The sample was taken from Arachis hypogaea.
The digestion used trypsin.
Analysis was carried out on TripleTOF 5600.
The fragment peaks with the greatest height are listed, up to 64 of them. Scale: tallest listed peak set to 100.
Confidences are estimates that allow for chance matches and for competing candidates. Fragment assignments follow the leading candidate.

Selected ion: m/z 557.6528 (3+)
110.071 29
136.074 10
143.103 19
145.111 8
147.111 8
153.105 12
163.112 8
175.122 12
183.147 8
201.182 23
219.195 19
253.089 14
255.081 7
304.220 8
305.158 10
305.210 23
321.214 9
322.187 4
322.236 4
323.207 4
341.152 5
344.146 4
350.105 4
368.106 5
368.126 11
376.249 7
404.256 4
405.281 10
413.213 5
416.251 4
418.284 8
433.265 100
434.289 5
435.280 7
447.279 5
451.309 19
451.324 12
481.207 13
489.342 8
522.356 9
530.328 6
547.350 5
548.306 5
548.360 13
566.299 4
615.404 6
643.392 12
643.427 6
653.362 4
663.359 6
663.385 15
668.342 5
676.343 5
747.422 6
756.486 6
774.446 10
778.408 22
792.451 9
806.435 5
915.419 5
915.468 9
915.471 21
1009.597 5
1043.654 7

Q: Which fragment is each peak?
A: 110.071 [H immonium]; 175.122 [y_1]; 305.158 [y_2-NH3]; 305.210 [cleaved tag]; 322.187 [y_2]; 344.146 [internal DDL]; 405.281 [a_1]; 433.265 [b_1]; 435.280 [y_3]; 447.279 [b_5(2+)]; 481.207 [internal IHDD]; 530.328 [b_2]; 548.360 [y_4]; 615.404 [a_3]; 663.385 [y_5]; 756.486 [b_4]; 778.408 [y_6]; 915.468 [y_7]

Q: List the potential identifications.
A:
1. [iTRAQ8plex]-QPLIHDDLLFR, probability 0.99

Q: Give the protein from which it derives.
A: DUF6817 domain-containing protein (Ahy_A02g005025, A0A445E5H2), residues 136 to 146.

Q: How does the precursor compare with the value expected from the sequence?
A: The computed m/z is 557.6559; the error is therefore -5.5 ppm.

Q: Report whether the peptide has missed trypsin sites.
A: Zero.